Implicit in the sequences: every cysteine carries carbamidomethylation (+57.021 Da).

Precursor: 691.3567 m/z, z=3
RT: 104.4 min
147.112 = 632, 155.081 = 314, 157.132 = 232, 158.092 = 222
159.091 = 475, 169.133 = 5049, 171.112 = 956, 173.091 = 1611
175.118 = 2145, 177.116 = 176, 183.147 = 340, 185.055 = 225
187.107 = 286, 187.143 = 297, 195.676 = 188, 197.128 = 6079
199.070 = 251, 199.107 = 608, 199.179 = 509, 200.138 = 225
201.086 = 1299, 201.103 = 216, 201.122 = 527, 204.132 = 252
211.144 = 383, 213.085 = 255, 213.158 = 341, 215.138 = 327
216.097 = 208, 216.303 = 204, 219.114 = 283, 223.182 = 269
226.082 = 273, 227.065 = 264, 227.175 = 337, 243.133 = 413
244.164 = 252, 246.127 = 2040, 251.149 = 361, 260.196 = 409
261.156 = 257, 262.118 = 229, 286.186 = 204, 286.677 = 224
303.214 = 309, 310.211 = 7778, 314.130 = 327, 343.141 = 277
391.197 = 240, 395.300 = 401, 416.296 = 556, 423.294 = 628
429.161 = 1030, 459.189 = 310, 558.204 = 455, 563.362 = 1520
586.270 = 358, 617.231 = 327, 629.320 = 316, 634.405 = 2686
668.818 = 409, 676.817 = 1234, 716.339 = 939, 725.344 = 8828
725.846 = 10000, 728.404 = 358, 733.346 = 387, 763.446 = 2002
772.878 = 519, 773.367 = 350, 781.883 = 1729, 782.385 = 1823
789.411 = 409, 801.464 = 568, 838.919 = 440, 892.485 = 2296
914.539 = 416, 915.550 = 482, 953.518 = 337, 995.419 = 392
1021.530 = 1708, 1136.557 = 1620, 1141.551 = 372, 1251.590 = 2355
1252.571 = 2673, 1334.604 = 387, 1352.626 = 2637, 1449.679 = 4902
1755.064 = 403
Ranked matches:
1) AEPVLLPTDDEEEAFLKR (99%)
Mods: none; Calculated monoisotopic mass: 2071.0474 Da; Mass error: +0.4 ppm; Intensity explained: 80%; Bond coverage: 14 of 17; Protein: protein-serine/threonine phosphatase (MEDL_69111, A0A8S3VR28); Organism: Mytilus edulis; Precursor neutral mass: 2071.048 Da
Peaks accounted for:
| m/z | ion |
|---|---|
| 158.092 | y1-17 |
| 169.133 | internal-PV-28 |
| 171.112 | internal-PT-28 |
| 173.091 | a2 |
| 175.118 | y1 |
| 183.147 | internal-LP-28 |
| 197.128 | internal-PV |
| 199.107 | internal-PT |
| 199.179 | internal-LL-28 |
| 200.138 | y3-17^2 |
| 201.086 | b2 |
| 211.144 | internal-LP |
| 213.158 | internal-VL |
| 219.114 | internal-AF |
| 227.175 | internal-LL |
| 286.186 | y2-17 |
| 303.214 | y2 |
| 310.211 | internal-PVL |
| 416.296 | y3 |
| 423.294 | internal-PVLL |
| 429.161 | internal-PTDD |
| 558.204 | internal-PTDDE |
| 563.362 | y4 |
| 634.405 | y5 |
| 676.817 | y11^2 |
| 716.339 | y12-18^2 |
| 725.344 | y12^2 |
| 725.846 | y12^2 isotope |
| 763.446 | y6 |
| 772.878 | y13-18^2 |
| 773.367 | y13-17^2 |
| 781.883 | y13^2 |
| 782.385 | y13^2 isotope |
| 892.485 | y7 |
| 1021.530 | y8 |
| 1136.557 | y9 |
| 1251.590 | y10 |
| 1334.604 | y11-18 |
| 1352.626 | y11 |
| 1449.679 | y12 |

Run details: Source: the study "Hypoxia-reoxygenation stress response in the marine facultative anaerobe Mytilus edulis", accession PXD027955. Organism of origin: Mytilus edulis. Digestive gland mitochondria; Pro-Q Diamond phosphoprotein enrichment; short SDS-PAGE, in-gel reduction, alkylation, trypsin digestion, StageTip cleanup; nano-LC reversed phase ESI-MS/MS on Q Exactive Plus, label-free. Recorded for this sample: material: digestive gland mitochondria; extract: phosphoprotein enrichment; treatment: normoxic control. Protein cleavage by trypsin.